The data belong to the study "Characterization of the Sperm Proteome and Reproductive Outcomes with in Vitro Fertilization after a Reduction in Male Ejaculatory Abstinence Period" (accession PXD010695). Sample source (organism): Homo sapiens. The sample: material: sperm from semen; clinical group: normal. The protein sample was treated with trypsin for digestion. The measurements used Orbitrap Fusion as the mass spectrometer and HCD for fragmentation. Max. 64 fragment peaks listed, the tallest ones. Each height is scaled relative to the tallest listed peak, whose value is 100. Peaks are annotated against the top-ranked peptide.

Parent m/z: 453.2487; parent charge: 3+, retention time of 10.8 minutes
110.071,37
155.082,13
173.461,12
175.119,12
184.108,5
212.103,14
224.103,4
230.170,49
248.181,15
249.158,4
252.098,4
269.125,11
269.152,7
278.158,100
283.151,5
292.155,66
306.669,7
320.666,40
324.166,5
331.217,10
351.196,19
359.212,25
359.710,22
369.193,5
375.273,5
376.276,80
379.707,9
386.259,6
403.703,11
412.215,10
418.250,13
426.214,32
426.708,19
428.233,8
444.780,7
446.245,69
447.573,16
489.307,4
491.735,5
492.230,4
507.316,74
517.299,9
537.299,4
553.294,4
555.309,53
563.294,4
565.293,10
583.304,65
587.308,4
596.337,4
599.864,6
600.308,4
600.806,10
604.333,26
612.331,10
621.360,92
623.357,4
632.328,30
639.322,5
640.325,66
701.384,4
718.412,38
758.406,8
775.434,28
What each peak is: immonium H (110.071), int GP (155.082), int PN-CO (184.108), int PN (212.103), whole tag (230.170), int GPN (269.125), b3-H2O^2 (283.151), b3^2 (292.155), b4^2 (320.666), a1 (331.217), y4-NH3^2 (351.196), b1 (359.212), y4^2 (359.710), b5^2 (369.193), y1 (376.276), y5-NH3^2 (379.707), a2 (418.250), b6^2 (426.214), b2-H2O (428.233), b2 (446.245), precursor-NH3^3 (447.573), y2-H2O (489.307), b7^2 (491.735), y2 (507.316), a3 (555.309), b3-H2O (565.293), b3 (583.304), y3-NH3 (604.333), a4 (612.331), y3 (621.360), b4 (640.325), y4-NH3 (701.384), y4 (718.412), y5-NH3 (758.406), y5 (775.434)
What it could be: {"(tmt)-ESHGPNMK(tmt)": 0.99}
Modified residues: a TMT 6/10/11-plex tag on the N-terminus and a TMT 6/10/11-plex tag on K8 | Chemical formula: C52[13C]8H98N14[15N]2O17S | Calculated mass: 1356.7226 Da | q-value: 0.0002 | From protein: Intraflagellar transport protein 81 homolog (IFT81, Q8WYA0) | Protein's organism: Homo sapiens